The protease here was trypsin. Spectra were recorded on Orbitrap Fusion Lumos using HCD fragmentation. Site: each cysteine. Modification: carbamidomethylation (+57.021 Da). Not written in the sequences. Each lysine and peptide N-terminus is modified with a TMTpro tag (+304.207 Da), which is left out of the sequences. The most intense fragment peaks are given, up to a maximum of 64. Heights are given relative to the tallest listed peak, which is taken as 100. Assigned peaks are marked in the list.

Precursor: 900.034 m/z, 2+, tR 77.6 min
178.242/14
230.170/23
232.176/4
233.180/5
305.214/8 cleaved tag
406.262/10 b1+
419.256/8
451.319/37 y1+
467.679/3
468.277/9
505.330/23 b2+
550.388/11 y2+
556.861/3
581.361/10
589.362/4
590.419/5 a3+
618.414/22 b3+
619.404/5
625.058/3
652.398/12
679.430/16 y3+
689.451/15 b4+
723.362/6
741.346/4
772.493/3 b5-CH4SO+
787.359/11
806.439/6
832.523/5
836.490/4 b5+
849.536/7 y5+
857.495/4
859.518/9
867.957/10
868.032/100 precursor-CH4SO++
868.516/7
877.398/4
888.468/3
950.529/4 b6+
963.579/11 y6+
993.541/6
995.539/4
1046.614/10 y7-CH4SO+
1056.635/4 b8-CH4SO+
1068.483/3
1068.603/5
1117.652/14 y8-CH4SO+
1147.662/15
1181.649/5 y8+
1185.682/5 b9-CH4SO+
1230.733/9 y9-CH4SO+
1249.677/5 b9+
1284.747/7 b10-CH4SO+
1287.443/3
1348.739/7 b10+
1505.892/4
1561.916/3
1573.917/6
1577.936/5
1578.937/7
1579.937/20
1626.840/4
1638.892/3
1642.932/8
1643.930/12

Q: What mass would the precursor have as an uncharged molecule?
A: 1798.053 Da; that is (m/z − 1.00728) times 2.

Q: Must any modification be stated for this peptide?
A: Yes, record oxidation on M5.

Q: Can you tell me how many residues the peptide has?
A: Length: 11 residues.

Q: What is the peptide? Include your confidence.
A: {"TVIAM[Oxidation]NGIEVK": 0.99}

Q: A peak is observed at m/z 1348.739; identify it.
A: At m/z 1348.739: b10+, corresponding to the first 10 residues (TVIAMNGIEV), charge 1+.